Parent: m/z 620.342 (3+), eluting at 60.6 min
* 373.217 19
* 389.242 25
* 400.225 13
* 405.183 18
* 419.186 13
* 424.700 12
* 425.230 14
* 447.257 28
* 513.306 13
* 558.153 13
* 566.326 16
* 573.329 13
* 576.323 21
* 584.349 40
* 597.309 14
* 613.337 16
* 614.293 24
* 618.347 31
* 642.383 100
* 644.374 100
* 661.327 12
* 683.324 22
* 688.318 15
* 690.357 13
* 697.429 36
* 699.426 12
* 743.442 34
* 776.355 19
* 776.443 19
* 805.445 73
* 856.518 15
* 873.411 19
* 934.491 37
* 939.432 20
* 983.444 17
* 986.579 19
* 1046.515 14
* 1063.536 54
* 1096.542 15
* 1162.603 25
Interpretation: AILATNLVEEYGPVLEK
Estimated probability: 90%
PTMs: none
Molecular formula: C85H139N19O27
Explained intensity: 41%
Bond coverage: 7 of 16
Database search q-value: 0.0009
Neutral mass: 1858.004 Da
Cleavage: one end was not made by the enzyme
Fragment ions: 389.242 [y3], 566.326 [b6-H2O], 584.349 [b6], 642.383 [y6], 697.429 [b7], 805.445 [y7], 934.491 [y8], 1046.515 [y9-NH3], 1063.536 [y9], 1162.603 [y10]

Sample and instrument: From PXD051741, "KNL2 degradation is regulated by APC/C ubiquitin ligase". The sample originates from Arabidopsis thaliana. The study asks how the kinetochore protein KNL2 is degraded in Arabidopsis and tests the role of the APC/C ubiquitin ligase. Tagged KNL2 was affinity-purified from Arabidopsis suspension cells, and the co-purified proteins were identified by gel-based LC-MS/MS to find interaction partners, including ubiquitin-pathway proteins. Sample conditions: extract: IgG bead affinity purification, in-gel tryptic digest. Proteolysis was carried out with trypsin. Acquisition was done on maXis.